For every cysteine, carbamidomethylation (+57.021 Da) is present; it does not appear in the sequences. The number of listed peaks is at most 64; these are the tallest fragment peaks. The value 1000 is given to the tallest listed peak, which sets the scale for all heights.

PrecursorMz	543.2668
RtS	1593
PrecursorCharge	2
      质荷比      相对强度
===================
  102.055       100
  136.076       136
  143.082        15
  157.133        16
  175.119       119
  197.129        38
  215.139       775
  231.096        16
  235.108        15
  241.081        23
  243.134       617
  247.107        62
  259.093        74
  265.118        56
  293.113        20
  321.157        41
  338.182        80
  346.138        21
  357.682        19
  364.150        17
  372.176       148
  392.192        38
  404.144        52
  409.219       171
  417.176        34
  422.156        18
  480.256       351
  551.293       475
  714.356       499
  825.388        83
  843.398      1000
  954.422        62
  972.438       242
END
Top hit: LEEYAAAYR, near certain
Formula: C49H72N12O16; Calculated monoisotopic mass: 1084.5189 Da; Precursor error: +0.1 ppm; Matched intensity: 97%; Bonds covered: 8 of 8; Protein: Rhoptry neck protein RON3 (BN1205_064400, V4YW47); Protein positions: 1643-1651; Protein's organism: Toxoplasma gondii; Observed mass: 1084.519 Da
Peak identities:
175.12: y1
338.18: y2
409.22: y3
480.26: y4
551.29: y5
714.36: y6
357.68: y6²⁺
843.40: y7
972.44: y8
243.13: b2
372.18: b3
321.16: y2-NH3
392.19: y3-NH3
825.39: y7-H2O
954.42: y8-H2O
215.14: a2
143.08: internal AA
231.10: internal EE-CO
235.11: internal YA
241.08: internal EE-H2O
259.09: internal EE
265.12: internal EY-CO
293.11: internal EY
346.14: internal EYA-H2O
364.15: internal EYA
404.14: internal EEY-H2O
422.16: internal EEY
102.06: Imm-E
136.08: Imm-Y

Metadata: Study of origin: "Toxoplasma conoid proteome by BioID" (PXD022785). The sample was prepared from Toxoplasma gondii RH. The sample: strain: RH Δku80 TATi; material: tachyzoites; treatment: biotin; dose: 150 µM; time: 24 h; medium: ED1 medium in human foreskin fibroblasts; extract: streptavidin pulldown. Protease for the digest: trypsin. The data come from Q Exactive.